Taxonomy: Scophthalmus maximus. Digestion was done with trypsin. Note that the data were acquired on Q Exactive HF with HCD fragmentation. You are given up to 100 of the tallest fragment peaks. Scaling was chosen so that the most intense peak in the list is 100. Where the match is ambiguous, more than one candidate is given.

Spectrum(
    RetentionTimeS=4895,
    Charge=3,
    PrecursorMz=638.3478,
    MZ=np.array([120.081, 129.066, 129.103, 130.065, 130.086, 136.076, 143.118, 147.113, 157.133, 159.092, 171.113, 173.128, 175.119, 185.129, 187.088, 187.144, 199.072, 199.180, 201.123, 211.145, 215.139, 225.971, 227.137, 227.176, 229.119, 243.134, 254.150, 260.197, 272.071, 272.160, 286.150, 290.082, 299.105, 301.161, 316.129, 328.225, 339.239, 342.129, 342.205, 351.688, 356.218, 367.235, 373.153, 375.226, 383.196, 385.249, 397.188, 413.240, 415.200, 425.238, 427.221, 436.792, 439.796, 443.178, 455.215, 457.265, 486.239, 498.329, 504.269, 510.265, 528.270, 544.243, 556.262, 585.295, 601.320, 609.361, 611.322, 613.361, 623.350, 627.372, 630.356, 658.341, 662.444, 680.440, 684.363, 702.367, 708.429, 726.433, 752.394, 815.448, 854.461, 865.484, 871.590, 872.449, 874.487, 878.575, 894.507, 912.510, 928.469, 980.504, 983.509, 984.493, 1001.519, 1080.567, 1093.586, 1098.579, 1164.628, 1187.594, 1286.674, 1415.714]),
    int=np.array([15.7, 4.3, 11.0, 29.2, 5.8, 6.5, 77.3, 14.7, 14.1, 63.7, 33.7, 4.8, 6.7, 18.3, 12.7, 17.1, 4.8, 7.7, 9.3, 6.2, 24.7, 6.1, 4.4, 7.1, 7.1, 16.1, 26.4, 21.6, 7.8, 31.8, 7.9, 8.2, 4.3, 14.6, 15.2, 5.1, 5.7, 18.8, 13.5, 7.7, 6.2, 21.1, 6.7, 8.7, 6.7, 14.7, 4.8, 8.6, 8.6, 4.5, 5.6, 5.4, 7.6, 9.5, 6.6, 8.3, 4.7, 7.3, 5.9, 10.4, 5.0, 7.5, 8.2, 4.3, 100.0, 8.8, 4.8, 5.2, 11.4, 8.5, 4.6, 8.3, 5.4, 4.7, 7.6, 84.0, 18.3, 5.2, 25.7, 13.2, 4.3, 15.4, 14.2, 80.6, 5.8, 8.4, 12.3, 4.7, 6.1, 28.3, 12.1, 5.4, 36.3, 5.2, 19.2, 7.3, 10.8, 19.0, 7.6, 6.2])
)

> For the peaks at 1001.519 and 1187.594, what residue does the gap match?
The residue matching the gap of 186.075 is tryptophan (W), residue mass 186.079.

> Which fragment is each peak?
y1-H2O (129.103) | y1-NH3 (130.086) | a2 (143.118) | y1 (147.113) | immonium W (159.092) | b2 (171.113) | int(LT-CO) (187.144) | int(LI-CO) (199.180) | int(EV-CO) (201.123) | int(LT) (215.139) | int(LI) (227.176) | int(EV) (229.119) | int(IE) (243.134) | b3-H2O (254.150) | y2 (260.197) | b3 (272.160) | y5++ (301.161) | int(WE) (316.129) | int(LTL) (328.225) | int(PED) (342.129) | int(IEV) (342.205) | y6++ (351.688) | int(LIE) (356.218) | b4-H2O (367.235) | int(WEG) (373.153) | y3 (375.226) | b4 (385.249) | int(EVW-H2O) (397.188) | int(EVW) (415.200) | int(TPED) (443.178) | int(PEDI) (455.215) | int(TLIE) (457.265) | b5 (498.329) | y4 (504.269) | int(EVWE) (544.243) | y10-H2O++ (585.295) | y5 (601.320) | b6-H2O (609.361) | b6 (627.372) | y6-H2O (684.363) | y6 (702.367) | b7-H2O (708.429) | b7 (726.433) | y7 (815.448) | y8-H2O (854.461) | b8-H2O (894.507) | b8 (912.510) | y9-H2O (983.509) | y9-NH3 (984.493) | y9 (1001.519) | b10-H2O (1080.567) | b10 (1098.579) | y10 (1187.594) | y11 (1286.674) | y12 (1415.714)

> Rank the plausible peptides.
GLTLIEVWEGITPEDIK
Confidence: confident, 99%